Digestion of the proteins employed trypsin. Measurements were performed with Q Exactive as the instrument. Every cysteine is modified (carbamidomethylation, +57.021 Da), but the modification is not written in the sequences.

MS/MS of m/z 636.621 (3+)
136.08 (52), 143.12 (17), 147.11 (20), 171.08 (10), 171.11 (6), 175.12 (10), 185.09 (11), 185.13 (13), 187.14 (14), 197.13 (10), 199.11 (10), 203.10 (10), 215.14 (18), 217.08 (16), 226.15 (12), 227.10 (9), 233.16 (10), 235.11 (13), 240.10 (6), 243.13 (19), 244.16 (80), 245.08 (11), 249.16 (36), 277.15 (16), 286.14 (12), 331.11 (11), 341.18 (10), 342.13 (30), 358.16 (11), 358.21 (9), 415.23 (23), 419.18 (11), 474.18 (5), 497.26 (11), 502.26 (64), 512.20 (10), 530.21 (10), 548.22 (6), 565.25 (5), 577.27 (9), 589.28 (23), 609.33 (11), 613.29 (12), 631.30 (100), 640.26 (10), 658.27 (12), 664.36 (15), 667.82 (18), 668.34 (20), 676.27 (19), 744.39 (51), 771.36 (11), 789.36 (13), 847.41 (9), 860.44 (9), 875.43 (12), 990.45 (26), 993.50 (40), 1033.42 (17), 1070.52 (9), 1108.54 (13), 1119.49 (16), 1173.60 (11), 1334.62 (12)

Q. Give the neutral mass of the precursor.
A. The value is 1906.841 Da, the product of (m/z − 1.00728) and 3.

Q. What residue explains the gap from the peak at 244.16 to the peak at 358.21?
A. The match is asparagine (N): gap 114.05, residue mass 114.04.

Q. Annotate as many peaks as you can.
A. y1+ (147.11) | y2+ (244.16) | y3+ (358.21) | y4+ (415.23) | y5+ (502.26) | y6+ (631.30) | y7+ (744.39) | y8+ (875.43) | y9+ (990.45) | y10+ (1119.49) | b2+ (203.10) | b4+ (419.18) | b5+ (548.22) | b6+ (676.27) | b7+ (789.36) | b9+ (1033.42) | y2-H2O+ (226.15) | y3-NH3+ (341.18) | y6-H2O+ (613.29) | b2-H2O+ (185.09) | b3-H2O+ (286.14) | b5-H2O+ (530.21) | b6-H2O+ (658.27) | b7-H2O+ (771.36) | int LE-CO (215.14) | int TD (217.08) | int LE (243.13) | int DE (245.08) | int LED (358.16) | int TDEQ (474.18)

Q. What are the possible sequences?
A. TTTDEQLEDMLESGNPK
Match confidence: high

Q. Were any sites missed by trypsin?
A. No, none.

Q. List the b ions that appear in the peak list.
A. b2, b4, b5, b6, b7 and b9.